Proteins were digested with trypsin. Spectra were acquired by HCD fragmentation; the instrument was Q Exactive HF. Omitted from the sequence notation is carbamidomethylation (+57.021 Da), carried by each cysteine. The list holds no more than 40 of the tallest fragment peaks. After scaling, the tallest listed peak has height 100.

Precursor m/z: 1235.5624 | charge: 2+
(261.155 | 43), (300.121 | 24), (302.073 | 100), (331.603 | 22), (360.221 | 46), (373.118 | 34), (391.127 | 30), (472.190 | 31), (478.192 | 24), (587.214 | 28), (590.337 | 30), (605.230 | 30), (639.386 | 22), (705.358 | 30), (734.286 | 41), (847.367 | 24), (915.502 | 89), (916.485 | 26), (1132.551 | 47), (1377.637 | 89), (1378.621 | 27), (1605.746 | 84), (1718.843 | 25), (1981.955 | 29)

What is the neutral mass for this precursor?
2469.110 Da; that is (m/z − 1.00728) times 2.

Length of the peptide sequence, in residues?
Number of residues: 21.

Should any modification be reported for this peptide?
Negative.

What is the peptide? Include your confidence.
ECTVDFIDINMGCPIDMVVNK
Posterior probability: 99%
Other candidates: none

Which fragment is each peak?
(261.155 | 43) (y2), (300.121 | 24) (?), (302.073 | 100) (?), (331.603 | 22) (?), (360.221 | 46) (y3), (373.118 | 34) (b3-H2O), (391.127 | 30) (b3), (472.190 | 31) (b4-H2O), (478.192 | 24) (?), (587.214 | 28) (b5-H2O), (590.337 | 30) (y5), (605.230 | 30) (b5), (639.386 | 22) (?), (705.358 | 30) (y6), (734.286 | 41) (b6-H2O), (847.367 | 24) (b7-H2O), (915.502 | 89) (y8), (916.485 | 26) (?), (1132.551 | 47) (y10), (1377.637 | 89) (y12), (1378.621 | 27) (?), (1605.746 | 84) (y14), (1718.843 | 25) (y15), (1981.955 | 29) (?)

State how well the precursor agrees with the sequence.
Since the calculated m/z is 1235.5597, the error works out to +2.2 ppm.